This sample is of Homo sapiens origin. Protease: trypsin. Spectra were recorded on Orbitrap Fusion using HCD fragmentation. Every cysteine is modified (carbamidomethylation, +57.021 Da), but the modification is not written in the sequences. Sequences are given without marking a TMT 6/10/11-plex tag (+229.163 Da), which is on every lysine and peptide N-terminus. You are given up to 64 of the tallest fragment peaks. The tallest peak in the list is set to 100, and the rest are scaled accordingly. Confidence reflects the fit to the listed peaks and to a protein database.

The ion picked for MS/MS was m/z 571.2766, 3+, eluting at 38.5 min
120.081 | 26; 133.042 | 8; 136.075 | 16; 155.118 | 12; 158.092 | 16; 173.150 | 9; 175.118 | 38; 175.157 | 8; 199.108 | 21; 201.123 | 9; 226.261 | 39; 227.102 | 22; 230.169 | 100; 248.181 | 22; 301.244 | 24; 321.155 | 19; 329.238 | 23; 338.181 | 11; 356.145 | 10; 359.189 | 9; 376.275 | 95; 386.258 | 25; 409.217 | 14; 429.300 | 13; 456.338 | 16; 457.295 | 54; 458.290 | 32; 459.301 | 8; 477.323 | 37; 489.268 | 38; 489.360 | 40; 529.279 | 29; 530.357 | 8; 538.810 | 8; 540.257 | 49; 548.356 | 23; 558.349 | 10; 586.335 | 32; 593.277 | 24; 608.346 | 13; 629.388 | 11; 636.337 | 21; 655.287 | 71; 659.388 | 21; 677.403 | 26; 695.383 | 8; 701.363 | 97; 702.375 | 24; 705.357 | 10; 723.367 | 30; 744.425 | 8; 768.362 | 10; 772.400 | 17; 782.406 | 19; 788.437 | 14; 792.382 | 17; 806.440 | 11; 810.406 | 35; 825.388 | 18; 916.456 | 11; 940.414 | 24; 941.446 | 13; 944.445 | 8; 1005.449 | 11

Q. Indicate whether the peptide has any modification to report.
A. No, none to report.

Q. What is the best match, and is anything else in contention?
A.
1. VGAEDADGIDMAYR, very strong

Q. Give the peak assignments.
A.
136.075 → immonium Y
158.092 → y1-NH3+
175.118 → y1+
230.169 → tag ion
301.244 → a1+
321.155 → y2-NH3+
329.238 → b1+
338.181 → y2+
386.258 → b2+
409.217 → y3+
429.300 → a3+
457.295 → b3+
540.257 → y4+
586.335 → b4+
655.287 → y5+
701.363 → b5+
768.362 → y6+
772.400 → b6+
825.388 → y7+
916.456 → a8+
940.414 → y8+
944.445 → b8+

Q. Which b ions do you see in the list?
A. b1, b2, b3, b4, b5, b6 and b8.

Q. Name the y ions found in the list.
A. y1, y2, y3, y4, y5, y6, y7 and y8.